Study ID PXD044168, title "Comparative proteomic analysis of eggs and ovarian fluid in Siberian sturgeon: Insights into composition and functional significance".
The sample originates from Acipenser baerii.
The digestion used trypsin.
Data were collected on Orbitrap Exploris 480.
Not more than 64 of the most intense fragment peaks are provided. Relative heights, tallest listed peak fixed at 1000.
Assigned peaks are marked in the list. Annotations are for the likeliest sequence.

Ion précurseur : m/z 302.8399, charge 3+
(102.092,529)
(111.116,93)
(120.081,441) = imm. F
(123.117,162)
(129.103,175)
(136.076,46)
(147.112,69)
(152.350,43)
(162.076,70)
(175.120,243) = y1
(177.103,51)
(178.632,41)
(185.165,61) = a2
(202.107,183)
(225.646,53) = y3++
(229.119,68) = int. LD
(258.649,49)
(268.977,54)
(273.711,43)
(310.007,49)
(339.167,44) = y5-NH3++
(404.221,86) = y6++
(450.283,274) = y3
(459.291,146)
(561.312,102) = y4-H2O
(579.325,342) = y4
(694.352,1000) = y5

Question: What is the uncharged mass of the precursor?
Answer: 905.498 Da, calculated as (m/z − 1.00728) × 3.

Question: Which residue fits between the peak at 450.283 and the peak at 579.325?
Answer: The distance between the peaks is 129.042, which fits the residue mass of glutamate (E), 129.043.

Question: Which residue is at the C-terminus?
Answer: The residue is arginine (R).

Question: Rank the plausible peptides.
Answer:
- VLDEFKR [0.99]

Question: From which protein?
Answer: Neuroblast differentiation-associated protein AHNAK (EOD39_0926, A0A444UJE3, Acipenser ruthenus), residues 260 to 266; number of other genes with the same peptide: 1.

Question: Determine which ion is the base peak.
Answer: m/z 694.352 is due to y5, that is, the last 5 residues (DEFKR), charge 1+.

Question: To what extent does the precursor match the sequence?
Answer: The theoretical value, m/z 302.8396, yields a relative error of +0.9 ppm.

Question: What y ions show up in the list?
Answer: y1, y3, y4, y5 and y6.